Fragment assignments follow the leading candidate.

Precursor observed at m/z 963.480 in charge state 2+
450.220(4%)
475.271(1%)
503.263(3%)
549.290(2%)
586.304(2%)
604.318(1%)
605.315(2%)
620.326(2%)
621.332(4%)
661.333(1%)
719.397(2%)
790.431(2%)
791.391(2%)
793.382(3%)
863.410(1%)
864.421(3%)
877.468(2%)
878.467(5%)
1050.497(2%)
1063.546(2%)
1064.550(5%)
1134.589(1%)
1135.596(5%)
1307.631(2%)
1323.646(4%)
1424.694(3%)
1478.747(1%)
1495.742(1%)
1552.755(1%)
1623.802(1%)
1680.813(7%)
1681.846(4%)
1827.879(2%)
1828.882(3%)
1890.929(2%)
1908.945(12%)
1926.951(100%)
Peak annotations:
450.220	y4
475.271	a6
503.263	b6
549.290	y5
586.304	b7-H2O
604.318	b7
620.326	y6
661.333	b8
719.397	y7
790.431	y8
863.410	b10
877.468	y9
1063.546	y10
1134.589	y11
Interpretation: VFGAGATGMAWSAVAVSESK
Conf.: 90%
Chemical formula: C85H132N22O27S; Calculated monoisotopic mass: 1924.9353 Da; Matched intensity: 14%; Cleavages seen: 11 of 19; Neutral mass: 1924.945 Da; Order not fixed by the main ion series: V1-A6, S17-K20

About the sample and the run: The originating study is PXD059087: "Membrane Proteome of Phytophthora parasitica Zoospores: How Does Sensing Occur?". The origin of the sample is Phytophthora nicotianae. The digestion used trypsin. Measurements were performed with timsTOF Pro as the instrument.